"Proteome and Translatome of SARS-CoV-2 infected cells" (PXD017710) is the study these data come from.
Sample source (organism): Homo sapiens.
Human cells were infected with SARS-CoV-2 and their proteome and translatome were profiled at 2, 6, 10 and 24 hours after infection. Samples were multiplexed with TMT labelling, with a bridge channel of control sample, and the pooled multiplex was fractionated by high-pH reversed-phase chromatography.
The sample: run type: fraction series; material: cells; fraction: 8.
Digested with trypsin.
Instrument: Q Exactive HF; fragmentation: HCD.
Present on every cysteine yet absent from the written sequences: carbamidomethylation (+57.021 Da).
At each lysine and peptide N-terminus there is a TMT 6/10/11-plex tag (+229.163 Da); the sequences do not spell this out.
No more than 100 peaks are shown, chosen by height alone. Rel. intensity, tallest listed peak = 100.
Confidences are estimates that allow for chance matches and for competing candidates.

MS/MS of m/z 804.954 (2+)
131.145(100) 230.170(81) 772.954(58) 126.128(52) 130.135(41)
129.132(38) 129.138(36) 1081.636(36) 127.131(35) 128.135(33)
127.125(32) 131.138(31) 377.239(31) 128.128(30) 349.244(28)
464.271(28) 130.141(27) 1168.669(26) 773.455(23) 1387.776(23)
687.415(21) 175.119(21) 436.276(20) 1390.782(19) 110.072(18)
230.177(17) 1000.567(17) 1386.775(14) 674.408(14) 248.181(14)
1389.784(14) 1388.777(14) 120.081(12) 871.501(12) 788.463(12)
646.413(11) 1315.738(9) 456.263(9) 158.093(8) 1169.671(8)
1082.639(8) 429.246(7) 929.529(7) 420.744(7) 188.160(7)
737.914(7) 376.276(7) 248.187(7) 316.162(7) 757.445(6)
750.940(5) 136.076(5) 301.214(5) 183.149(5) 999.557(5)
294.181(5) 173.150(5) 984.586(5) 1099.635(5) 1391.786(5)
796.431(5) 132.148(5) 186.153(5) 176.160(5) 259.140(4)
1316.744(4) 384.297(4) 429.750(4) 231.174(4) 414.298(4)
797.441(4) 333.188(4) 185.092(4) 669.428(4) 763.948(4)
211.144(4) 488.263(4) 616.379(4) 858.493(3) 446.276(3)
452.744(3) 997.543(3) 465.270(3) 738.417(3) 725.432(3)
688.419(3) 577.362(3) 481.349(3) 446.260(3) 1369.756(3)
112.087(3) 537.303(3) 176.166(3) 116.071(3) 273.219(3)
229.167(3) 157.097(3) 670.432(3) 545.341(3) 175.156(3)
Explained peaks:
m/z 175.119: y1
m/z 333.188: y3
m/z 446.276: y4
m/z 545.341: y5
m/z 616.379: y6
m/z 687.415: y7
m/z 788.463: y8
m/z 377.239: b1
m/z 464.271: b2
m/z 674.408: b4
m/z 158.093: y1-NH3
m/z 259.140: y2-NH3
m/z 316.162: y3-NH3
m/z 429.246: y4-NH3
m/z 871.501: y9-CH4SO
m/z 984.586: y10-CH4SO
m/z 1081.636: y11-CH4SO
m/z 1168.669: y12-CH4SO
m/z 446.260: b2-H2O
m/z 757.445: b5-CH4SO
m/z 858.493: b6-CH4SO
m/z 929.529: b7-CH4SO
m/z 1000.567: b8-CH4SO
m/z 1099.635: b9-CH4SO
m/z 1315.738: b11-H2O
m/z 349.244: a1
m/z 436.276: a2
m/z 646.413: a4
m/z 772.954: parent-CH4SO²⁺
m/z 112.087: imm(R-NH3)
m/z 120.081: imm(F)
m/z 230.170: whole tag
m/z 126.128: reporter ion
m/z 127.125: reporter ion
m/z 127.131: reporter ion
m/z 128.128: reporter ion
m/z 128.135: reporter ion
m/z 129.132: reporter ion
m/z 129.138: reporter ion
m/z 130.135: reporter ion
m/z 130.141: reporter ion
m/z 131.138: reporter ion
m/z 131.145: reporter ion
m/z 132.148: reporter ion isotope
m/z 231.174: whole tag isotope
m/z 465.270: b2 isotope
m/z 688.419: y7 isotope
m/z 773.455: parent-CH4SO²⁺ isotope
m/z 1082.639: y11-CH4SO isotope
m/z 1169.671: y12-CH4SO isotope
m/z 1316.744: b11-H2O isotope
Match: FSPLM(+15.99)TAAVLGTR (0.99)
Modifications: oxidation on M5
Elemental formula: C69[13C]4H122N17[15N]O20S
Calculated mass: 1607.8908 Da
Matched intensity: 77%
Cleavages seen: 10 of 12
Protein: Pyridoxal-dependent decarboxylase domain-containing protein 1 (PDXDC1, Q6P996)
Protein's organism: Homo sapiens
Neutral mass: 1607.893 Da